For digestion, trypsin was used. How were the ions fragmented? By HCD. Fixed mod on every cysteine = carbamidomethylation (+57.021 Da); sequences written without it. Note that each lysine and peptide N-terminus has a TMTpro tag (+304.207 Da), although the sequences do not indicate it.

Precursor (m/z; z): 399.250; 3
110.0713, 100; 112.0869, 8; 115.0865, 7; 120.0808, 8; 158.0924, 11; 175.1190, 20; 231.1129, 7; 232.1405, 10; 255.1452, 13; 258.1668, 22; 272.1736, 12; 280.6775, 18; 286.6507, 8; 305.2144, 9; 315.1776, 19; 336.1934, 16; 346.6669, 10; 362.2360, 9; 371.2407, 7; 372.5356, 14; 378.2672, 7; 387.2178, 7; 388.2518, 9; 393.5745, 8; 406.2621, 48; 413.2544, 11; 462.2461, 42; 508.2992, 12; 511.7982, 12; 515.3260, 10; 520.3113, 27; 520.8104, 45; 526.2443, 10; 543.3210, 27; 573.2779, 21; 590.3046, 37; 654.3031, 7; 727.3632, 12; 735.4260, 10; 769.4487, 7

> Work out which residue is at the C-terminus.
Arginine, symbol R.

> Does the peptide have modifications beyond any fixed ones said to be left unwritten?
No, none to report.

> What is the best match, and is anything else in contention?
1) RVQHVPR: 99%

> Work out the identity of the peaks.
H immonium = 110.0713 | R-NH3 immonium = 112.0869 | y1-NH3+ = 158.0924 | y1+ = 175.1190 | y2-NH3+ = 255.1452 | y2+ = 272.1736 | intact tag = 305.2144 | y3+ = 371.2407 | prec-NH3+++ = 393.5745 | b4++ = 413.2544 | int QHVP = 462.2461 | y4+ = 508.2992 | y6+ = 735.4260

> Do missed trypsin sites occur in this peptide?
Yes: after R1 (1 in all).

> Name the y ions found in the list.
y1, y2, y3, y4 and y6.